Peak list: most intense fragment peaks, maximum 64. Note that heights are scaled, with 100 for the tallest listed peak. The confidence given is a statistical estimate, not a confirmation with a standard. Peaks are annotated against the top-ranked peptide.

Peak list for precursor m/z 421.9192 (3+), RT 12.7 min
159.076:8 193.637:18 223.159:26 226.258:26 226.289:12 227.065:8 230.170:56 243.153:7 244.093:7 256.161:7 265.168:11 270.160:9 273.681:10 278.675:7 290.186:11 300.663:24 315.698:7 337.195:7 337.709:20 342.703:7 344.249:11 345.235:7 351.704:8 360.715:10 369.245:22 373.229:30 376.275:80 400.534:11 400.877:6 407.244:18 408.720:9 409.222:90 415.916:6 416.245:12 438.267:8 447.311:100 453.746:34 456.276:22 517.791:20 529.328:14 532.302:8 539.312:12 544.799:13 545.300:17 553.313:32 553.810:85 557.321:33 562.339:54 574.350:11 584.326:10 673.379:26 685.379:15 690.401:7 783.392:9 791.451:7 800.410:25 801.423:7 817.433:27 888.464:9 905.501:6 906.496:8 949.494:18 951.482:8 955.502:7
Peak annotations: y1 376.275, y2 447.311, y3 562.339, y4 690.401, y5 791.451, b1^2 193.637, b3 574.350, b4^2 351.704, b5 817.433, b5^2 409.222, b6 888.464, y4-NH3 673.379, b2-NH3 456.276, b3-NH3 557.321, b3-H2O^2 278.675, b4-NH3 685.379, b4-H2O^2 342.703, b5-NH3 800.410, p-H2O^3 415.916, p-NH3^3 416.245, internal QD 244.093, whole tag 230.170
Top hit: (+229.16)-RSTQDAK(+229.16) - 0.99
Mods: a TMT 6/10/11-plex tag on the N-terminus and a TMT 6/10/11-plex tag on K7 | Calculated monoisotopic mass: 1262.7348 Da | Share of listed intensity explained: 50% | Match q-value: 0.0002 | Protein match: Mapk-regulated corepressor-interacting protein 1 (MCRIP1, C9JLW8) | Neutral mass: 1262.736 Da

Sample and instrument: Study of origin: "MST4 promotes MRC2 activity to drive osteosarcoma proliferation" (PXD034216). The sample comes from Homo sapiens. Sample conditions: strain: SaOS-2; material: osteosarcoma cells; tmt mix: MST4 overexpression and empty vector control, three replicates each. Peptides were produced with trypsin as the protease. Which instrument and fragmentation? Orbitrap Fusion and HCD.